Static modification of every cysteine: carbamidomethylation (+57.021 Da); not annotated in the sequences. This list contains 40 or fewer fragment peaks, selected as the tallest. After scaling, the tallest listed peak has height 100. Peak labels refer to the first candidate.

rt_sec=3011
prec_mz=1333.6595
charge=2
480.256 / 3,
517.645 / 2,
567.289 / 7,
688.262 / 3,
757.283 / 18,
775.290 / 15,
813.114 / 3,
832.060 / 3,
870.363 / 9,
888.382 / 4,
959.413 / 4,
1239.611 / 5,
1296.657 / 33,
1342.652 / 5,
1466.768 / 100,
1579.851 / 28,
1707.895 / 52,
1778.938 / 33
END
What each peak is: 480.256 (y4) | 567.289 (y5) | 1296.657 (y14) | 1466.768 (y16) | 1579.851 (y17) | 1707.895 (y19) | 1778.938 (y20) | 688.262 (b6) | 775.290 (b7) | 888.382 (b8) | 959.413 (b9) | 757.283 (b7-18) | 870.363 (b8-18)
Call: (pyro)-QAFEDNSLAGAIGLGGSGGTSLISSAFR
Confidence in the match: fairly high, 90%
PTMs: cyclisation to pyroglutamate on the N-terminus
Calculated mass: 2665.2984 Da
Precursor mass error: +2.3 ppm
Explained intensity: 95%
Cleavages seen: 9 of 27
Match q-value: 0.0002

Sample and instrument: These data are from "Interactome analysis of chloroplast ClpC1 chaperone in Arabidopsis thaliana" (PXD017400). Source organism: Arabidopsis thaliana. Experimental condition: material: rosette leaf, StrepTactin affinity eluate. Proteins were cut into peptides with trypsin. Tandem mass spectra were obtained on Q Exactive.